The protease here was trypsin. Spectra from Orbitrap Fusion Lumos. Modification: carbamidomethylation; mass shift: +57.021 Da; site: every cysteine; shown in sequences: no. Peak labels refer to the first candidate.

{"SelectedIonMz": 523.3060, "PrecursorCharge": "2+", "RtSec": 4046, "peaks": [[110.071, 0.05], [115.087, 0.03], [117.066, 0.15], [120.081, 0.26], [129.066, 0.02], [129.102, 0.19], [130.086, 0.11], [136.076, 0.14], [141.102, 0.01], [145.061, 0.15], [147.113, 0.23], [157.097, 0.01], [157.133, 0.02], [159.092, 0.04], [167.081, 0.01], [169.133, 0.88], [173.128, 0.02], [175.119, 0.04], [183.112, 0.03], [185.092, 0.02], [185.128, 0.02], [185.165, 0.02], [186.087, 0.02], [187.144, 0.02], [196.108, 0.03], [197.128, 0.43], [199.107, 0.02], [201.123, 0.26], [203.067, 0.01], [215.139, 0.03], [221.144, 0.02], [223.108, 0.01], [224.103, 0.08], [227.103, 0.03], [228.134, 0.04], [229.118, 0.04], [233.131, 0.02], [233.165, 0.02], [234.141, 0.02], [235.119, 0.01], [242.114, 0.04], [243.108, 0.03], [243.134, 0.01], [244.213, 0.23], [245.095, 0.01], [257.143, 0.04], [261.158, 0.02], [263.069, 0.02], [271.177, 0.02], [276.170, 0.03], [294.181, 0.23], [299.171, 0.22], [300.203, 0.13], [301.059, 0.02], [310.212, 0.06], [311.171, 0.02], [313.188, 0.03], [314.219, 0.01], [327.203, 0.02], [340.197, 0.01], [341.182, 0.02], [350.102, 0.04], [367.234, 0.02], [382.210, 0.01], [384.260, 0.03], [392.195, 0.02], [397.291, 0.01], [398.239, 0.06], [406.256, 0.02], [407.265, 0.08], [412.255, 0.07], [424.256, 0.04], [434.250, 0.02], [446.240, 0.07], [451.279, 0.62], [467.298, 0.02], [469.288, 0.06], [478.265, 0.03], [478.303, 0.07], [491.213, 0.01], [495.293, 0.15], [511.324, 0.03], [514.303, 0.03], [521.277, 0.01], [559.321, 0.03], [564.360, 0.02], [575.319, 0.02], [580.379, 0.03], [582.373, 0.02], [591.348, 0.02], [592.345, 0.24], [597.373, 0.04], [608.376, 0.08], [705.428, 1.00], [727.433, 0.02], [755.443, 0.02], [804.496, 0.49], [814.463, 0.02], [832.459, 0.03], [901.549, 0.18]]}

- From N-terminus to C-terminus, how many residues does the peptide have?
  Length: 10 residues.

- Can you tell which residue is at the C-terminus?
  K, lysine.

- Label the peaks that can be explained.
  147.113: y1 +K
294.181: y2 +F
407.265: y3 +L
478.303: y4 +A
592.345: y5 +N
705.428: y6 +I
804.496: y7 +V
901.549: y8 +P
451.279: y8^2
145.061: b2 +GS
242.114: b3 +P
341.182: b4 +V
129.102: y1-18
130.086: y1-17
276.170: y2-18
575.319: y5-17
224.103: b3-18
117.066: a2
313.188: a4
514.303: parent-18^2
157.097: int. SP-28
157.133: int. AL-28
167.081: int. SP-18
169.133: int. PV-28
185.092: int. SP
185.128: int. AL
186.087: int. NA
197.128: int. PV
228.134: int. IN
233.165: int. LF-28
261.158: int. LF
299.171: int. INA
310.212: int. PVI
327.203: int. VIN
398.239: int. VINA
412.255: int. INAL
424.256: int. PVIN
446.240: int. NALF
495.293: int. PVINA
608.376: int. PVINAL
120.081: immonium F

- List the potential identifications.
  1) GSPVINALFK: confident

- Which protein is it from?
  Inositol-3-phosphate synthase (EHI_070720, C4M5S9), residues 468 to 477; number of other genes with the same peptide: 1.

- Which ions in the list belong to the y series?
  y1, y2, y3, y4, y5, y6, y7 and y8.

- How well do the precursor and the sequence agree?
  Calc. m/z 523.3057, error +0.6 ppm.